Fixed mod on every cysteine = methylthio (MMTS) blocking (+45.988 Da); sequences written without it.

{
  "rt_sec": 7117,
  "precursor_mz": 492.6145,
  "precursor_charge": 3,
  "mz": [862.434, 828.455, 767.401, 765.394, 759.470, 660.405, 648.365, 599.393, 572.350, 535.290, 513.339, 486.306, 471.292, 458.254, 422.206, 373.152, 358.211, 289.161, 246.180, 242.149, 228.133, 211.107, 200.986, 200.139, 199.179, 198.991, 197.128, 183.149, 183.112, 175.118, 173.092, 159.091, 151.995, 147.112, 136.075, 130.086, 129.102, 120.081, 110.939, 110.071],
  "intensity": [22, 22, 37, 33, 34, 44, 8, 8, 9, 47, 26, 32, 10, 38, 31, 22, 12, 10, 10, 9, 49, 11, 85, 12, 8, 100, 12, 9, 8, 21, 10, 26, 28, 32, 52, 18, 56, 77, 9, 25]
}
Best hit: KPFIINDLIM[+15.9949]QK
How sure: high
Modifications: oxidation on M10
Molecular formula: C68H114N16O18S
Share of listed intensity explained: 32%
Source protein: Inositol hexakisphosphate and diphosphoinositol-pentakisphosphate kinase (VIP1, Q06685)
Organism: Saccharomyces cerevisiae
Neutral mass: 1474.822 Da
Residues the ladder does not order: K1-I4, N6-D7, M10-Q11
Identified fragments: 147.112 = y1, 422.206 = y3, 535.290 = y4, 648.365 = y5, 486.306 = b4, 599.393 = b5, 828.455 = b7, 129.102 = y1-H2O, 130.086 = y1-NH3, 471.292 = y4-CH4SO, 358.211 = PFI internal, 120.081 = imm(F)

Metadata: The analysed material came from Saccharomyces cerevisiae. Protease: trypsin. Tandem mass spectra were obtained on Q Exactive.